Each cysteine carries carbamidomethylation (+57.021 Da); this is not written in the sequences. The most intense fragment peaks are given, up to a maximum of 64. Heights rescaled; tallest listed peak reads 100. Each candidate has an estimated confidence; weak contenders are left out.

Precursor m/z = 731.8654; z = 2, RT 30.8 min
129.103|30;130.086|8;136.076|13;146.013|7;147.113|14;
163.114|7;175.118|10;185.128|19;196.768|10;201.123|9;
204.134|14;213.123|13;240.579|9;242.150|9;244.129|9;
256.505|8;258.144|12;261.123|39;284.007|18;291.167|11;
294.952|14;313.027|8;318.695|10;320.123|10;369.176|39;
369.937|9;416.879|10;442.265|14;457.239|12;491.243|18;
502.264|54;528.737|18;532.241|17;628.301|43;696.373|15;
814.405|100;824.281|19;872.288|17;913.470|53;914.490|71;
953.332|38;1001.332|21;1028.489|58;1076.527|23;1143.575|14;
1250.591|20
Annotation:
y(1)+ 147.113
y(2)+ 204.134
y(3)+ 291.167
y(5)+ 491.243
y(6)+ 628.301
y(8)+ 814.405
y(9)+ 913.470
y(9)++ 457.239
y(10)+ 1076.527
b(2)+ 185.128
y(1)-H2O+ 129.103
y(1)-NH3+ 130.086
b(4)-H2O+ 369.176
b(5)-H2O+ 532.241
imm. Y 136.076
First choice: ALSN(deam)YVSVHAESGK 90% / ALSNYVSVHAESGK selected as M+1 10%
Either deamidation, or the instrument picked a heavier isotope.
Chemical formula: C63H99N17O23 | Precursor mass error: +4.3 ppm | Taxon: Homo sapiens | Precursor neutral mass: 1461.716 Da

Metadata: Material from Homo sapiens was analysed. The digesting enzyme was trypsin. Fragmentation = HCD.